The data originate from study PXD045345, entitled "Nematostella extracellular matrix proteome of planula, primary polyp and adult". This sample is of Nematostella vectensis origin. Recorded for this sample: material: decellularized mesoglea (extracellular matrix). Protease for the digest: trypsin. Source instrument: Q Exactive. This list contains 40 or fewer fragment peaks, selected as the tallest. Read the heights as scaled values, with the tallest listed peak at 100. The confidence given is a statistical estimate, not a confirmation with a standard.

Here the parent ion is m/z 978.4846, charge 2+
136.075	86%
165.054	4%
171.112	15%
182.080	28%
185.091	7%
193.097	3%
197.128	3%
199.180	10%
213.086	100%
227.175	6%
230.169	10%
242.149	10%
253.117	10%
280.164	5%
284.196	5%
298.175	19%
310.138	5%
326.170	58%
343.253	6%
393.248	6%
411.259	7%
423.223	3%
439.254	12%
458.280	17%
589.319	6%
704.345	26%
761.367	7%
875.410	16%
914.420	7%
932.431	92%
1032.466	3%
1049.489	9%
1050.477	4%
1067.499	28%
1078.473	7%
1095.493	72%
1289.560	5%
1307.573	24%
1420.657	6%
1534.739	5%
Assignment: [+229.1629]-LDMDGNGYPDLLIGAY
P(correct): 0.99
Modifications: a TMT 6/10/11-plex tag on the N-terminus
Chemical formula: C85[13C]4H135N18[15N]O28S
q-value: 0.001
Protein match: Integrin alpha-2 domain-containing protein (NEMVEDRAFT_v1g238305, A7RHH6)
Residues: 458-473
Protein's organism: Nematostella vectensis
Precursor neutral mass: 1954.955 Da
Specificity: one end was not made by the enzyme
Residues whose order the peaks leave open: P9-D10
Peak identities: y_1 182.08, y_2 253.12, y_3 310.14, y_4 423.22, b_1 343.25, b_2 458.28, b_3 589.32, b_4 704.35, b_5 761.37, b_6 875.41, b_7 932.43, b_8 1095.49, b_10 1307.57, b_11 1420.66, b_7-H2O 914.42, b_8-NH3 1078.47, b_10-H2O 1289.56, a_8 1067.50, int. IG 171.11, int. PD-CO 185.09, int. LL-CO 199.18, int. PD 213.09, int. LL 227.18, int. IGA 242.15, int. LIG 284.20, int. PDL 326.17, int. PDLL 439.25, immonium Y 136.08, cleaved tag 230.17